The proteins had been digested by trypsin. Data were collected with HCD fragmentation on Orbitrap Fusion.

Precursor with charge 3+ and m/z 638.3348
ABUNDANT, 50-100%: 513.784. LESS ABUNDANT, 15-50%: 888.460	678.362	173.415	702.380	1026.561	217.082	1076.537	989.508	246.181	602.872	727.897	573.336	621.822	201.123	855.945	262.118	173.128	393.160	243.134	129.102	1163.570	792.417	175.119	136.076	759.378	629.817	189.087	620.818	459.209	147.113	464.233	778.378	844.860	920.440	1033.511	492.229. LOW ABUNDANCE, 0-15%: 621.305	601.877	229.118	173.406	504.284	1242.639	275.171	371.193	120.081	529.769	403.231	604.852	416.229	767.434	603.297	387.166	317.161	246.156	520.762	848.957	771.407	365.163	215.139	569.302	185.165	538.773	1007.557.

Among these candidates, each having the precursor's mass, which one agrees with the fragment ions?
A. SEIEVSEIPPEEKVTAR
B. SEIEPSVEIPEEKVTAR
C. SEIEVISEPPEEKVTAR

SEIEVISEPPEEKVTAR, labeled C. Matching b and y ions: 10 for A, 7 for B and 12 for C.

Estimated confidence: 99%
Interpreted peaks: 175.119 is y1, 246.156 is y2, 1026.561 is y9, 513.784 is y9++, 1242.639 is y11, 621.822 is y11++, 678.362 is y12++, 727.897 is y13++, 792.417 is y14++, 848.957 is y15++, 217.082 is b2, 459.209 is b4, 569.302 is y10-H2O++, 189.087 is a2
Probable second peptide in the scan: LSSTWEGIQAGK, 2+, precursor 638.83. Ions: 147.113 is y1, 201.123 is b2, 275.171 is y3, 403.231 is y4, 573.336 is y6, 702.380 is y7, 888.460 is y8, 989.508 is y9, 1076.537 is y10, 1163.570 is y11